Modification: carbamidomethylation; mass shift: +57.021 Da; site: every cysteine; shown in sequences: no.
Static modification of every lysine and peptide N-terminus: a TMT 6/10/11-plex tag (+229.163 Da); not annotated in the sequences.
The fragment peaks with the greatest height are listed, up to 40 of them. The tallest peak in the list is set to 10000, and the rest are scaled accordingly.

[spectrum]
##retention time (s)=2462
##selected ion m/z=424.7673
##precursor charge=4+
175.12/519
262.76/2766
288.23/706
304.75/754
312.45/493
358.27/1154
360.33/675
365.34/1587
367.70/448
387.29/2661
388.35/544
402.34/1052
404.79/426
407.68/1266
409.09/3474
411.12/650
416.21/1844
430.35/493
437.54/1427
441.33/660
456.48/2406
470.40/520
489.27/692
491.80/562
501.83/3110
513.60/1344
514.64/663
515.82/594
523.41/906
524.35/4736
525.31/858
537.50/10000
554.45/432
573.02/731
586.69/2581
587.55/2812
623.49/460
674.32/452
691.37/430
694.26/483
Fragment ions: 175.12 is y1 +R; 288.23 is y2 +I; 387.29 is y3 +V; 524.35 is y4 +H; 262.76 is y4^2; 623.49 is y5 +V; 312.45 is y5^2; 587.55 is b1 +K; 365.34 is b3^2 +AA; 501.83 is b5^2 +LC; 537.50 is b6^2 +A; 586.69 is b7^2 +V; 437.54 is b8^3 +H; 388.35 is y3 13C; 525.31 is y4 13C
Putative peptide: KAALCAVHVIR [firm]
PTMs: only the fixed ones
Theoretical neutral mass: 1695.0384 Da
Mass error: +1.0 ppm
Explained intensity: 60%
Cleavages seen: 8 of 10
Organism: Homo sapiens
Precursor neutral mass: 1695.040 Da

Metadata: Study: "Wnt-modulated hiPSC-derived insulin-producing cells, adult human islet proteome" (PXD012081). Sample species: Homo sapiens. Experimental condition: run type: fraction series; material: hiPSC-derived pancreatic endocrine cells and adult pancreatic islets (mixed in TMT pool); extract: basic pH reversed-phase peptide fraction. Proteins were cut into peptides with trypsin. Fragment spectra were generated by CID and measured on Orbitrap Fusion. MS2 resolution: low (0.5 m/z tolerance).